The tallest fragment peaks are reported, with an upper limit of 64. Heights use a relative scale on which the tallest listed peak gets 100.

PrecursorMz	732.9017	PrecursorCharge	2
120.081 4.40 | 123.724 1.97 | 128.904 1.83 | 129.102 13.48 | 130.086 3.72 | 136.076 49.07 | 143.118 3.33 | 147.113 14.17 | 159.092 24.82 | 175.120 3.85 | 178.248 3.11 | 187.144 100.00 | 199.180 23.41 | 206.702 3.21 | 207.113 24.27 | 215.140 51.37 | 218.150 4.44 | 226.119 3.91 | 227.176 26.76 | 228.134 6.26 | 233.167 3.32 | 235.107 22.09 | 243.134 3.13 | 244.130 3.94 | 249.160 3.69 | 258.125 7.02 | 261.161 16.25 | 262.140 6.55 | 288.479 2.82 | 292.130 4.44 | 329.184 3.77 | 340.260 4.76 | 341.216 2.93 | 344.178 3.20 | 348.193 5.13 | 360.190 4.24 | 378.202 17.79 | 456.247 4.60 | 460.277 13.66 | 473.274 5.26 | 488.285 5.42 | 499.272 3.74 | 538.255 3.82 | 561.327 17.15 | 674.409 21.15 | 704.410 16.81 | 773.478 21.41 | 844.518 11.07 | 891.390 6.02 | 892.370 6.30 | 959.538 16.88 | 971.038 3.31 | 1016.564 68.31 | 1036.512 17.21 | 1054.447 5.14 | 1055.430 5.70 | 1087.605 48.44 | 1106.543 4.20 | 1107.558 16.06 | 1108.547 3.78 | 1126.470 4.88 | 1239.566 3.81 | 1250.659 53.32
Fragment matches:
ion	m/z
y1 +K	147.11
y2 +A	218.15
y4 +LE	460.28
y5 +T	561.33
y6 +L	674.41
y7 +V	773.48
y8 +A	844.52
y9 +N(deam)	959.54
y10 +G	1016.56
y11 +A	1087.61
y12 +Y	1250.66
b2 +TI	215.14
b3 +Y	378.20
y1-H2O	129.10
y1-NH3	130.09
y3-H2O	329.18
b3-H2O	360.19
a2	187.14
int. YA-CO	207.11
int. YA	235.11
int. LE	243.13
int. YAG	292.13
int. IYA	348.19
imm(Y)	136.08
Candidate peptides: {"TIYAGN(deam)AVLTLEAK": "99%"}
Mods: deamidation on N6
Monoisotopic mass: 1463.7872 Da
Backbone bonds with an ion: 11 of 13
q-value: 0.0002
Source protein: Electron transfer flavoprotein subunit alpha (LOC113501681, A0A7E5WDD3)
Residues: 146-159
Protein's organism: Trichoplusia ni

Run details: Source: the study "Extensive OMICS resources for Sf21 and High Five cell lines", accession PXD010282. Species listed for the study: Spodoptera frugiperda and Trichoplusia ni. Enzyme used for proteolysis: trypsin. Where isotope peaks gave a fragment's charge, it was converted to its singly charged m/z.